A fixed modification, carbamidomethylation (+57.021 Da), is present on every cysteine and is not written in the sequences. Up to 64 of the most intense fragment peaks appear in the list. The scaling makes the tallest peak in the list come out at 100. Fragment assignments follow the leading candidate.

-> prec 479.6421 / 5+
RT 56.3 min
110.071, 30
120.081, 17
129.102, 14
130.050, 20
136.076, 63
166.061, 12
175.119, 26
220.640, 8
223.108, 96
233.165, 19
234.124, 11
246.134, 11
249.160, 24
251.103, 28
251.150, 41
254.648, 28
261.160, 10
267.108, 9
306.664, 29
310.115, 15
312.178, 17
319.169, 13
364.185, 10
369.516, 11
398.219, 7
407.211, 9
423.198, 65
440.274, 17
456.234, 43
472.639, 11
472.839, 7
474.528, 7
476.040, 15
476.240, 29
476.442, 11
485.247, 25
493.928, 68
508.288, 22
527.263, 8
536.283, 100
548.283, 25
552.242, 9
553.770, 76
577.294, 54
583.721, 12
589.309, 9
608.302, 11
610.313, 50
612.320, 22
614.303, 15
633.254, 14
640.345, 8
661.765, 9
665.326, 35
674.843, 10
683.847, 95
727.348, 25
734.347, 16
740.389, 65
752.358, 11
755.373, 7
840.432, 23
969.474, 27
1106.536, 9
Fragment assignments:
* 110.071 = imm. H
* 120.081 = imm. F
* 136.076 = imm. Y
* 175.119 = y1
* 220.640 = y3++
* 223.108 = internal-SY-CO
* 233.165 = internal-IF-CO
* 251.103 = internal-SY
* 251.150 = b2
* 261.160 = internal-IF
* 267.108 = internal-HE
* 306.664 = y5++
* 310.115 = internal-HGD
* 312.178 = y2
* 364.185 = internal-SYI
* 369.516 = y9+++
* 398.219 = internal-FLH
* 407.211 = y10+++
* 423.198 = b4
* 440.274 = y3
* 456.234 = y11+++
* 476.040 = precursor-H2O^5
* 476.240 = precursor-NH3^5
* 476.442 = precursor-NH3^5 isotope
* 493.928 = y12+++
* 508.288 = a5
* 527.263 = internal-FLHE
* 536.283 = b5
* 548.283 = y13+++
* 553.770 = y9++
* 577.294 = y14+++
* 610.313 = y10++
* 612.320 = y5
* 665.326 = b6
* 674.843 = y11-H2O++
* 683.847 = y11++
* 727.348 = y6
* 734.347 = b7-H2O
* 740.389 = y12++
* 752.358 = b7
* 840.432 = y7
* 969.474 = y8
* 1106.536 = y9
Top hit: IHGDLESYIFLHELDGDKHR, 99%
Mods: none
Calculated monoisotopic mass: 2393.1764 Da
Explained intensity: 83%
Bond coverage: 16 of 19
Protein: Condensin complex subunit capg-1 (capg-1, G5EFJ4)
Protein positions: 992-1011
Precursor neutral mass: 2393.174 Da
Order not fixed by the main ion series: I1-H2, G3-D4, G16-D17

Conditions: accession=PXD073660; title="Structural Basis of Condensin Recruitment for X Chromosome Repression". In terms of species, the sample is from Caenorhabditis elegans. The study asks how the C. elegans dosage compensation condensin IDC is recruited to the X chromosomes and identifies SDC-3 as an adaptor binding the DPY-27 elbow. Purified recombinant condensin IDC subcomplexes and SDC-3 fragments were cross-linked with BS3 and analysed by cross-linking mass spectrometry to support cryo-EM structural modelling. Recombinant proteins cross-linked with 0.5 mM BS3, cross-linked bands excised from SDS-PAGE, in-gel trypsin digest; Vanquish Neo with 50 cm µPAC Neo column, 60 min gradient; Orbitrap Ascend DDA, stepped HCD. Sample details: treatment: BS3 cross-linking; dose: 0.5 mM BS3; extract: in-gel trypsin digest of cross-linked bands. Proteins were digested with trypsin. The mass spectrometer used for acquisition was Orbitrap Ascend.